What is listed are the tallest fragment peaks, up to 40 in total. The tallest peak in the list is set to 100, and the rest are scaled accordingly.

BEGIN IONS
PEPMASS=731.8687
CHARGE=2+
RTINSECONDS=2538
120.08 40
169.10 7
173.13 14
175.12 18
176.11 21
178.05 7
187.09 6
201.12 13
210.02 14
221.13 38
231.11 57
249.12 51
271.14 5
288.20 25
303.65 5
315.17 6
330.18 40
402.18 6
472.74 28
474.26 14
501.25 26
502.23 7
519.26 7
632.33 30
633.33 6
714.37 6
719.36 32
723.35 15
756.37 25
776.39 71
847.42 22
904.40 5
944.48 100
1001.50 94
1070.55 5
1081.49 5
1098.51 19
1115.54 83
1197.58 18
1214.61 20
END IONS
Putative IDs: {"FTVNGPAGSGTGELR": 0.99}
Modifications: none | Molecular formula: C62H99N19O22 | Mass error: +1.1 ppm | Matched intensity: 89% | Backbone bonds with an ion: 11 of 14 | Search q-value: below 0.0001 | Organism: Amycolatopsis mediterranei | Neutral mass: 1461.723 Da | Residues the ladder does not order: F1-T2, G10-T11, G12-E13
Explained peaks: 944.48 is y10 | 1001.50 is y11 | 1115.54 is y12 | 776.39 is y8 | 231.11 is b2-H2O | 249.12 is b2 | 120.08 is imm. F | 330.18 is b3-H2O | 221.13 is a2 | 719.36 is y7 | 632.33 is y6 | 472.74 is y10++ | 501.25 is y11++ | 288.20 is y2 | 847.42 is y9 | 1214.61 is y13 | 1098.51 is y12-NH3 | 1197.58 is y13-NH3 | 175.12 is y1 | 723.35 is prec-NH3++ | 173.13 is TV-CO internal | 474.26 is y4 | 201.12 is TV internal | 519.26 is b5 | 169.10 is PA internal | 502.23 is b5-NH3 | 315.17 is TVN internal | 271.14 is VNG internal

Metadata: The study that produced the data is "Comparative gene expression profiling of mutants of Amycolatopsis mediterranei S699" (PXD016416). In terms of species, the sample is from Amycolatopsis mediterranei S699. Cells lysed in SDS/DTT buffer with heat-freeze cycles and bead beating, acetone/TCA precipitation, trypsin digestion (in-solution or in-gel), nanoLC C18 reversed-phase with data-dependent MS/MS on an Orbitrap. The sample: material: cells. Proteolysis was carried out with trypsin. Data were collected on Q Exactive.